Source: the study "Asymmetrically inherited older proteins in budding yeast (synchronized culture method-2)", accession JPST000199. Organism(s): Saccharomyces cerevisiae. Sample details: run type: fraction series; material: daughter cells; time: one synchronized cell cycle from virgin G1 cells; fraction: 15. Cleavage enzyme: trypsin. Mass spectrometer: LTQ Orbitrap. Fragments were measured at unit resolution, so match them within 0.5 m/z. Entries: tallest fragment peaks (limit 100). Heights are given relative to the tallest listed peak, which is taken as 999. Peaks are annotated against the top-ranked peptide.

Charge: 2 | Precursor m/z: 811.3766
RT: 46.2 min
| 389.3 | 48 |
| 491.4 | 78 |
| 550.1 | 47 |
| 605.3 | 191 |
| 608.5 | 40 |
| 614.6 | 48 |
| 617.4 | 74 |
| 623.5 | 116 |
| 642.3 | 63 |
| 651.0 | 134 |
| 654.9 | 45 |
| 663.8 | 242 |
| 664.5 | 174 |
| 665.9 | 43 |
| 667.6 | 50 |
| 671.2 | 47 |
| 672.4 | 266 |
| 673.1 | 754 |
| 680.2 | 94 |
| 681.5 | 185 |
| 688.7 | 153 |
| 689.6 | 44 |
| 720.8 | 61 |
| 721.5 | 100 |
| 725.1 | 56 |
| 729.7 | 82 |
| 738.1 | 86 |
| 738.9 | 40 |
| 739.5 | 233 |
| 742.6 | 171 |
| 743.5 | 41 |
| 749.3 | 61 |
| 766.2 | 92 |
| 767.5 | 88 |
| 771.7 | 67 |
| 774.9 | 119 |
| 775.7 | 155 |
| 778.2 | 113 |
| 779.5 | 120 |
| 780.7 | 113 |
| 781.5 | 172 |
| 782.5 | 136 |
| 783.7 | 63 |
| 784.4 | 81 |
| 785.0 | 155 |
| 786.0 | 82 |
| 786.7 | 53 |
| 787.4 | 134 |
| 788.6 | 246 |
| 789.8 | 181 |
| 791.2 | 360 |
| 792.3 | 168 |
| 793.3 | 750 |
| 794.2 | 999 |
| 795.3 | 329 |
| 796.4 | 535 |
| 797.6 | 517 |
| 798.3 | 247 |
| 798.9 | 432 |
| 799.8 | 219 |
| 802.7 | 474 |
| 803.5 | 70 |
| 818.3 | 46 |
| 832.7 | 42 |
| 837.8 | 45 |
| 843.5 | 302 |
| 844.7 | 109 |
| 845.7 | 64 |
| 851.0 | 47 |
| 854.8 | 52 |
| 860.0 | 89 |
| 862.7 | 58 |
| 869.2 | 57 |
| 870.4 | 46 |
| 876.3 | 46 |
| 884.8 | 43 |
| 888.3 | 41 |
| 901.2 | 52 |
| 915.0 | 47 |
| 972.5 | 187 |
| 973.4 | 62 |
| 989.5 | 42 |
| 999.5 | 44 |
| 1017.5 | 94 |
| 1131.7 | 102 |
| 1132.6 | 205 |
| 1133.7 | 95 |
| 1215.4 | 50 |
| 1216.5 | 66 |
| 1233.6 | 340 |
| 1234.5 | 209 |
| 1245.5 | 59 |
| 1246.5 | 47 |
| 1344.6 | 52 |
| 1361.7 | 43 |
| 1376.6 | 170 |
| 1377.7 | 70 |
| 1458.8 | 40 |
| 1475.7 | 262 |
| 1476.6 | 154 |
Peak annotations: 491.4 (y4), 605.3 (y5 +N), 843.5 (y7 +TH), 972.5 (y8 +E), 1132.6 (y9 +C[Carbamidomethyl]), 1233.6 (y10 +T), 617.4 (y10^2+), 1361.7 (y11 +Q), 681.5 (y11^2+), 738.1 (y12^2+ +I), 389.3 (b3 +FIQ), 779.5 (b6 +TC[Carbamidomethyl]E), 1017.5 (b8 +TH), 1131.7 (b9 +N), 1245.5 (b10 +N), 623.5 (b10^2+), 1376.6 (b11 +M), 1475.7 (b12 +V), 1216.5 (y10-17), 1344.6 (y11-17), 999.5 (b8-18), 989.5 (a8), 802.7 (prec-18^2+), 844.7 (y7 isotope), 973.4 (y8 isotope), 1133.7 (y9 isotope), 1234.5 (y10 isotope), 1246.5 (b10 isotope), 1377.7 (b11 isotope), 1476.6 (b12 isotope)
Proposed peptide: FIQTC[Carbamidomethyl]ETHNNMVK (99%)
Molecular formula: C68H108N20O22S2
Mass error: -0.1 ppm
Intensity explained: 28%
Cleavages seen: 11 of 12
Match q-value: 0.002
Protein: Carnitine O-acetyltransferase YAT2 (YAT2, P40017)
Position in protein: 607-619
Taxon: Saccharomyces cerevisiae